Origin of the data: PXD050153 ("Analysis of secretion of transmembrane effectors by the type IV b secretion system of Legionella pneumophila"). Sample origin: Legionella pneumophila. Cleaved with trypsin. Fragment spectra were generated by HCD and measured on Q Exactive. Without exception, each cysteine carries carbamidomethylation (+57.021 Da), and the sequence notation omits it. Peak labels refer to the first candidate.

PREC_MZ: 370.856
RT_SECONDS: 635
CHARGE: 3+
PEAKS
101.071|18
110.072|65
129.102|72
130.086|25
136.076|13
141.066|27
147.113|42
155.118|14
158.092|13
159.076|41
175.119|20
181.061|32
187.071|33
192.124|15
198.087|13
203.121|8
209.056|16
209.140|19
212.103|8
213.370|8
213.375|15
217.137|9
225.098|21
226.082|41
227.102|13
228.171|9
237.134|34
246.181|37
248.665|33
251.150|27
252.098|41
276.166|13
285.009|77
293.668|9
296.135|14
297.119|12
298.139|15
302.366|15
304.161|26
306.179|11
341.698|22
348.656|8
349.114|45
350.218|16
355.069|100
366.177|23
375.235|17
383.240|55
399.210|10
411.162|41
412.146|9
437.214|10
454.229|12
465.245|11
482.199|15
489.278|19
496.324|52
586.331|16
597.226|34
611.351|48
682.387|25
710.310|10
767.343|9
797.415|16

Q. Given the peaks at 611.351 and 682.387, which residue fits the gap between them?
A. The distance between the peaks is 71.036, which fits the residue mass of alanine (A), 71.037.

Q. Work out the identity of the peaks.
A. a1 101.07 | Imm-H 110.07 | y1-H2O 129.10 | y1-NH3 130.09 | y1 147.11 | internal AD-CO 159.08 | internal AD 187.07 | y3 2+ 192.12 | internal HV-CO 209.14 | b2-H2O 225.10 | b2-NH3 226.08 | y2-H2O 228.17 | internal HV 237.13 | y2 246.18 | y4 2+ 248.67 | internal LH 251.15 | b3-H2O 296.14 | b3-NH3 297.12 | y5 2+ 306.18 | y6 2+ 341.70 | internal LHV 350.22 | internal N[+0.9840]LH 366.18 | y3 383.24 | y7 2+ 399.21 | b4-H2O 411.16 | b4-NH3 412.15 | internal AN[+0.9840]LH 437.21 | internal N[+0.9840]LHV 465.25 | b5-H2O 482.20 | y4 496.32 | b6-H2O 597.23 | y5 611.35 | y6 682.39 | b7-H2O 710.31 | y7 797.42

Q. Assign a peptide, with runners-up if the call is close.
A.
1. QNADAN[+0.9840]LHVK | 0.99

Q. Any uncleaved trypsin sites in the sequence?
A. No missed sites.